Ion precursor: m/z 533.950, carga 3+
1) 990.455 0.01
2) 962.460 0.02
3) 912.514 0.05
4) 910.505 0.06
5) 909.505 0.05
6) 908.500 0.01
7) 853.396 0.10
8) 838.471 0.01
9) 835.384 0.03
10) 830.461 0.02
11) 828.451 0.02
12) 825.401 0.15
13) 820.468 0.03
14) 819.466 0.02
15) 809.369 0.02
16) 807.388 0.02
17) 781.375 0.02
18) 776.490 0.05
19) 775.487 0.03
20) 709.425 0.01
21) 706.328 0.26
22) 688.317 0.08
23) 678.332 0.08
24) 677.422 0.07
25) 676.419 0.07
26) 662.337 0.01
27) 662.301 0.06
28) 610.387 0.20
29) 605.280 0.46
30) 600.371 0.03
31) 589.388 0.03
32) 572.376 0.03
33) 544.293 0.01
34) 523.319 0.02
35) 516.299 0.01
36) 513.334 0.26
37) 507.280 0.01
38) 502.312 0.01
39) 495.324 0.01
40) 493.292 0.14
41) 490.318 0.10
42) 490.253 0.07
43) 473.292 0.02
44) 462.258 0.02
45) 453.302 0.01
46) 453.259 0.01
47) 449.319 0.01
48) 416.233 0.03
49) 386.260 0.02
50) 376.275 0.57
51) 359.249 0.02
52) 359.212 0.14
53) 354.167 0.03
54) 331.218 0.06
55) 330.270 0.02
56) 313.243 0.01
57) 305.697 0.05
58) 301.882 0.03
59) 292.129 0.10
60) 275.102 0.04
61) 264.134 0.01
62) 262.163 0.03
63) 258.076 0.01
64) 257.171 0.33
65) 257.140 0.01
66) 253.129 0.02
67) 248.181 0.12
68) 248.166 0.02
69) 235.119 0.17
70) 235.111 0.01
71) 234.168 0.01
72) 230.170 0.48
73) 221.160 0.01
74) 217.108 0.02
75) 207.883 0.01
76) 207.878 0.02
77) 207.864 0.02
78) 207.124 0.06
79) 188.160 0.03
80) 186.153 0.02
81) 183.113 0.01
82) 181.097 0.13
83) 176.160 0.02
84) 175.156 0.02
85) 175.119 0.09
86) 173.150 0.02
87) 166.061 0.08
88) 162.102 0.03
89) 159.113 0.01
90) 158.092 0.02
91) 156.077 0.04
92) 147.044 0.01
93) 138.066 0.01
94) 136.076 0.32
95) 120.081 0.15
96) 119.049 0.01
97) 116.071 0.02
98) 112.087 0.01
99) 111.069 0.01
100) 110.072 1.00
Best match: (+229.16)-EMDTFHPHK(+229.16), 99%
Mods: a TMT 6/10/11-plex tag on the N-terminus and a TMT 6/10/11-plex tag on K9
Formula: C66[13C]8H112N16[15N]2O19S
Calculated mass: 1598.8281 Da
Source protein: Nidogen-1 (Nid1, P10493)
Residues: 1181-1189
Neutral mass: 1598.828 Da
Peak annotations: 110.072 H immonium, 120.081 F immonium, 207.124 internal HP-CO, 230.170 tag ion, 235.119 internal HP, 257.171 y2++, 305.697 y3++, 331.218 a1, 359.212 b1, 359.249 y1-NH3, 376.275 y1, 462.258 a2, 490.253 b2, 495.324 y2-H2O, 513.334 y2, 605.280 b3, 610.387 y3, 678.332 a4, 688.317 b4-H2O, 706.328 b4, 825.401 a5, 835.384 b5-H2O, 853.396 b5, 962.460 a6, 990.455 b6

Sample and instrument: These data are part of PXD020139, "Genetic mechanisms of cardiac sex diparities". Sample origin: Mus musculus. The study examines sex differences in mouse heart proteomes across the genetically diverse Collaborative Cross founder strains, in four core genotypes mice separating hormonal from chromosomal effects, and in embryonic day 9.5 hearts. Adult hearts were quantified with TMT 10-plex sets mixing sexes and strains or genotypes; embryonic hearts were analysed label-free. The sample: material: heart; mixed conditions: sexes and strains or genotypes in one TMT set; fraction: 3. Enzyme used for proteolysis: trypsin. The mass spectrometer used was Q Exactive HF, with HCD as the fragmentation method.